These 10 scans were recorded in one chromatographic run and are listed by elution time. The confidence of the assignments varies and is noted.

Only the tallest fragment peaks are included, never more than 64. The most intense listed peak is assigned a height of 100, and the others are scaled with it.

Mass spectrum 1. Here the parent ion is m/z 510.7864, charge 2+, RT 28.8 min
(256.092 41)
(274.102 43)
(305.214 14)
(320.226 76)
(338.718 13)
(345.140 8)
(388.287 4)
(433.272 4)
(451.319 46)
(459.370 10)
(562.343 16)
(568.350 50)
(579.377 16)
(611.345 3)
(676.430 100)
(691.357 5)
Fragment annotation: 256.092: b3-H2O, 274.102: b3, 305.214: cleaved tag, 345.140: b4, 451.319: y1, 579.377: y2, 676.430: y3
What it could be:
1) (+42.01)-SSGAPQK(+304.21) - 98%

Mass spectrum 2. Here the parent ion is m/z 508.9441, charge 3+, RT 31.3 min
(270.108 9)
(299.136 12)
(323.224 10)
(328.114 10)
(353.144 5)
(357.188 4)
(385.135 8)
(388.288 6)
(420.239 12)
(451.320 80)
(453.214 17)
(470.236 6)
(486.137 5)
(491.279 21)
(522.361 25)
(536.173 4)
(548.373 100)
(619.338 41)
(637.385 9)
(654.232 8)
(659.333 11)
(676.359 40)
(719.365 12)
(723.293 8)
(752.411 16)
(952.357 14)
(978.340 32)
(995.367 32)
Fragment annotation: 270.108: int GPD, 328.114: int PDD, 385.135: int GPDD, 420.239: b1, 451.320: y1, 491.279: b2, 522.361: y2, 619.338: b3, 637.385: y3, 659.333: b4-NH3, 676.359: b4, 752.411: y4
What it could be:
1) (+304.21)-DAQGPDDAK(+304.21) - 99%

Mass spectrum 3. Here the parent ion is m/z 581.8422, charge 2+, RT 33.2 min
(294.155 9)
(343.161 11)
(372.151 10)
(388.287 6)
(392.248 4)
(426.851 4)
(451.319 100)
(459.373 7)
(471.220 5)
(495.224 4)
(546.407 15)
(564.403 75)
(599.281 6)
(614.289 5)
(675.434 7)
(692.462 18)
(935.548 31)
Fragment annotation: no assignments
What it could be: none found

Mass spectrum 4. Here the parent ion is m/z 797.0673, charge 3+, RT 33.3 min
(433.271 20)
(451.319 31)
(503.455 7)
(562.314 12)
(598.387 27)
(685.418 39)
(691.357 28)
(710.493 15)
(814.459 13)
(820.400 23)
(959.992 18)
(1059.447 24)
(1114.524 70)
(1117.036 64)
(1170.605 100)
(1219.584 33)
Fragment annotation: 433.271: b1, 451.319: y1, 562.314: b2, 598.387: y2, 685.418: y3, 691.357: b3, 814.459: y4, 820.400: b4, 1170.605: y8, 1219.584: b7
What it could be:
1) (+304.21)-QEEERQDGGQNESFK(+304.21) - 99%

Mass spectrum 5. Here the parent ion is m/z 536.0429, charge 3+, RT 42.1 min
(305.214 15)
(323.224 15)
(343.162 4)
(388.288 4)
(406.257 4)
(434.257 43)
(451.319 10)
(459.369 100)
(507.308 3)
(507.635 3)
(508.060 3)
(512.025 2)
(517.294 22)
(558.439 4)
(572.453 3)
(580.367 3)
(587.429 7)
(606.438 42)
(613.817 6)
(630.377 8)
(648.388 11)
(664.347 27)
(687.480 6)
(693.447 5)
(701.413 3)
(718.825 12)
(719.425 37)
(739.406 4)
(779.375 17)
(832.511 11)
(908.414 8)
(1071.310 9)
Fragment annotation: no assignments
What it could be: unidentified

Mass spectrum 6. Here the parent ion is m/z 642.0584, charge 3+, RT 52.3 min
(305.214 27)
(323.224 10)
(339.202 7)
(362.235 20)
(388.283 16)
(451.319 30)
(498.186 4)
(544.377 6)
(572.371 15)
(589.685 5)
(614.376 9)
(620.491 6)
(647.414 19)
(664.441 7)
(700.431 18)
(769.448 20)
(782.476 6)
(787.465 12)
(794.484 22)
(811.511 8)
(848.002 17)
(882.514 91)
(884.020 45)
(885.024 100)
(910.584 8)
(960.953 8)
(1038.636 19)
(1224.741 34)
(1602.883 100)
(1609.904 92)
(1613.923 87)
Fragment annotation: 305.214: cleaved tag, 339.202: int PLQ, 362.235: b1, 451.319: y1, 544.377: a3, 572.371: b3, 647.414: y3-NH3, 664.441: y3, 700.431: b4, 769.448: b5-H2O, 787.465: b5, 794.484: y4-NH3, 811.511: y4, 910.584: y5, 1038.636: y6, 1224.741: y8
What it could be:
1) (+304.21)-GPLQSVQVFGRK(+304.21) - 99%

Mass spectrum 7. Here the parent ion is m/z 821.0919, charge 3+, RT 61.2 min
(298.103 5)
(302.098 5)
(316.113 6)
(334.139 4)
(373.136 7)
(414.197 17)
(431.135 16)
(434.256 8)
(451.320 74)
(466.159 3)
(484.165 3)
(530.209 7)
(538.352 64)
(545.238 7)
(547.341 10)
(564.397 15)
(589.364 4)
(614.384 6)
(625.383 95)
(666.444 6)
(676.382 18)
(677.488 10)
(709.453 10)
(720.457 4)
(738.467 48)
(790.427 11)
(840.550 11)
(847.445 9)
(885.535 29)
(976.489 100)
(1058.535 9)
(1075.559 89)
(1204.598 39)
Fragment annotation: 298.103: int EGE-H2O, 302.098: int GED, 316.113: int EGE, 334.139: int DAF, 373.136: int GEDA, 414.197: int LENG, 434.256: b1, 451.320: y1, 538.352: y2, 547.341: b2, 625.383: y3, 676.382: b3, 720.457: y4-H2O, 738.467: y4, 790.427: b4, 847.445: b5, 885.535: y5, 976.489: b6, 1058.535: b7-NH3, 1075.559: b7, 1204.598: b8
What it could be:
1) (+304.21)-ELENGEVEGEDAFLSSK(+304.21) - 99%

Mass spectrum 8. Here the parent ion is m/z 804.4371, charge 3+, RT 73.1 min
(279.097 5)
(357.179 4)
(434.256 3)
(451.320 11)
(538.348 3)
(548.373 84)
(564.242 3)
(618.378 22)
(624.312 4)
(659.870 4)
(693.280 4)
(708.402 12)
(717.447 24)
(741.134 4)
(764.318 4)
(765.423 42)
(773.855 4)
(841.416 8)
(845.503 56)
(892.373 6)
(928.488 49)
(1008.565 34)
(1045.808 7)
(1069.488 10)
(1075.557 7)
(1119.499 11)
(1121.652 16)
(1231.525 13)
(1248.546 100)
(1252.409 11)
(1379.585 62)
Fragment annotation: 434.256: b1, 451.320: y1, 548.373: y2, 618.378: b3, 708.402: y3, 717.447: b4, 765.423: y4, 845.503: b5, 928.488: y5, 1008.565: b6, 1075.557: y6, 1121.652: b7
What it could be:
1) (+304.21)-ELAVQYLNTFYGC(+57.02)PK(+304.21) - 99%

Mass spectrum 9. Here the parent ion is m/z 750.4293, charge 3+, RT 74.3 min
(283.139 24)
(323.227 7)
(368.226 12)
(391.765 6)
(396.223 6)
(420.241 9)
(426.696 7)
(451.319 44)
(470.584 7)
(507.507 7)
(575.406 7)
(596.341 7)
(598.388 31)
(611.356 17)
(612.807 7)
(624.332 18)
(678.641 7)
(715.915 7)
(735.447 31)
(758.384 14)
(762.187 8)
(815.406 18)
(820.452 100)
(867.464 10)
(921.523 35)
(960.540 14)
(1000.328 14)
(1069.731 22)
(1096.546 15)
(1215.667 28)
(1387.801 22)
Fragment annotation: 283.139: int PAN, 368.226: y3++, 396.223: int PANI, 420.241: b1, 451.319: y1, 596.341: a3, 598.388: y2, 624.332: b3, 735.447: y3, 820.452: b5, 921.523: y4, 1215.667: b9
What it could be:
1) (+304.21)-DGFPVPANIIWHFK(+304.21) - 99%

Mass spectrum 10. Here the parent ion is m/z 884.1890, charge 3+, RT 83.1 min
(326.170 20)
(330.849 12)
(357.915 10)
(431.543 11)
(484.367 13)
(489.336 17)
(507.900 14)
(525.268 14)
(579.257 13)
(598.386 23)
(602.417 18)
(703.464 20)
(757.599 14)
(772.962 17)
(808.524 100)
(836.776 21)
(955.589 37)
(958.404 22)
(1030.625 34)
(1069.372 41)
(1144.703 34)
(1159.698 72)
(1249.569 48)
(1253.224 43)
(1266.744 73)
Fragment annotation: 489.336: b2, 598.386: y2, 602.417: b3, 703.464: b4, 808.524: y4, 955.589: y5, 1159.698: b8, 1266.744: y8
What it could be:
1) (+304.21)-ALLTTNQLPQPDVFPLFK(+304.21) - 90%

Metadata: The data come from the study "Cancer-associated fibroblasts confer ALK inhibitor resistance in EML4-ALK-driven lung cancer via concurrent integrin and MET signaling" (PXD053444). Origin (species): Homo sapiens. The sample: run type: fraction series; extract: whole proteome (no phospho-enrichment); tmt channels: vehicle (DMSO) or ALK inhibitor (AL1), monoculture or coculture with fibroblasts, 4 replicates each; fraction: 04. Digestion: trypsin. The measurements were made on Q Exactive.